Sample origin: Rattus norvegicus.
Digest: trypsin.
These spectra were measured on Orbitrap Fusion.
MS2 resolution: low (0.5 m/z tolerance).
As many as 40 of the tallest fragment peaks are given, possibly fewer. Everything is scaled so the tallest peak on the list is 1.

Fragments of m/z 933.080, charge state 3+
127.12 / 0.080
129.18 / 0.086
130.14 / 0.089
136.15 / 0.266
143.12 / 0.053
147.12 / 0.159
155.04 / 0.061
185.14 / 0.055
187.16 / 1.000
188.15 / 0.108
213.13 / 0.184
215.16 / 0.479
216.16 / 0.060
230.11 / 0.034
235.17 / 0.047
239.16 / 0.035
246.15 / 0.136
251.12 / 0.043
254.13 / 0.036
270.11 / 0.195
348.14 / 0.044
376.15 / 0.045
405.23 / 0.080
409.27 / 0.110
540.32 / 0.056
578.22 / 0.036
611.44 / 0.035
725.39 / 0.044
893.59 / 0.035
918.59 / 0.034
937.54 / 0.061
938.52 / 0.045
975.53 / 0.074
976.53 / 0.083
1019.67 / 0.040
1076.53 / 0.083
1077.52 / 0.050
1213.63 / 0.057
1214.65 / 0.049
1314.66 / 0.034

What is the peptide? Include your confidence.
TLLGPDYSDENDYTHTSYNAMYVK
Probability: 99%

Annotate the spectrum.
[(129.18, "y1-H2O"), (130.14, "y1-NH3"), (136.15, "imm(Y)"), (147.12, "y1"), (187.16, "a2"), (215.16, "b2"), (246.15, "y2"), (409.27, "y3"), (540.32, "y4"), (611.44, "y5"), (725.39, "y6"), (918.59, "y15++"), (975.53, "y8"), (1019.67, "y17++"), (1076.53, "y9"), (1077.52, "y9 iso1"), (1213.63, "y10"), (1214.65, "y10 iso1"), (1314.66, "y11")]

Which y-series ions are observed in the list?
y1, y2, y3, y4, y5, y6, y8, y9, y10, y11, y15 and y17.

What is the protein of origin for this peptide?
Clavesin-1 (Clvs1, A6JFQ6), residues 286 to 309.

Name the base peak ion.
m/z 187.16 corresponds to a2, i.e. the first 2 residues (TL), charge 1+, minus CO.

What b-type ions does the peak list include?
b2.